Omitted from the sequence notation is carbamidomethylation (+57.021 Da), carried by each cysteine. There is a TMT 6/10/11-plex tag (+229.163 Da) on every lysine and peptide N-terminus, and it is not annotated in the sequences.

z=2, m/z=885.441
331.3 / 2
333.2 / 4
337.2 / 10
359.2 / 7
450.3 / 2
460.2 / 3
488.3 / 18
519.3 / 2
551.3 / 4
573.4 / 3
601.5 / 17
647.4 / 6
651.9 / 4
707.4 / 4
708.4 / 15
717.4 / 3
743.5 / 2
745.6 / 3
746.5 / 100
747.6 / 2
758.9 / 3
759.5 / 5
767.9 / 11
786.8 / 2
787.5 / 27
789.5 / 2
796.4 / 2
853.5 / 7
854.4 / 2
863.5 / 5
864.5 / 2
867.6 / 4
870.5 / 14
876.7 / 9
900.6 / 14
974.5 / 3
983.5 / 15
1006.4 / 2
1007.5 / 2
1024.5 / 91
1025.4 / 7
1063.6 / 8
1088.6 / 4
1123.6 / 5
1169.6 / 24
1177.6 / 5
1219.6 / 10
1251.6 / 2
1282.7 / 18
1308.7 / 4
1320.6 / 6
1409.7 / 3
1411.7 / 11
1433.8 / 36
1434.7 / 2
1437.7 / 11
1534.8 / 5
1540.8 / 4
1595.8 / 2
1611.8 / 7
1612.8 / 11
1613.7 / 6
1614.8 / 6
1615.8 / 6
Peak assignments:
y3	333.2
y6	707.4
y7	870.5
y8	983.5
y9	1169.6
y10	1282.7
y11	1411.7
b1	359.2
b2	488.3
b3	601.5
b4	787.5
b5	900.6
b6	1063.6
b7	1177.6
b8	1308.7
b9	1437.7
b11	1595.8
y7-NH3	853.5
a1	331.3
a2	460.2
a3	573.4
a4	759.5
a9	1409.7
prec-H2O 2+	876.7
y7-NH3 13C	854.4
Shortlist:
1. EELWIYNMETGR | 99%
Modified residues: only the fixed ones; Calculated mass: 1768.8657 Da; Species: Homo sapiens; Stretches of unproven order: T10-G11

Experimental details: Organism of origin: Homo sapiens. Sample conditions: run type: fraction series; strain: Jurkat; material: cells; health: T-cell acute lymphoblastic leukemia cell line; time: 4 hours; tmt channels: vehicle (DMSO) x3, ALV1 1 µM, ALV2 1 µM; fraction: 23. Proteins were cut into peptides with trypsin. For these measurements the instrument was Orbitrap Fusion Lumos and fragmentation was done by CID. Fragment masses are of low resolution, good to about 0.5 m/z.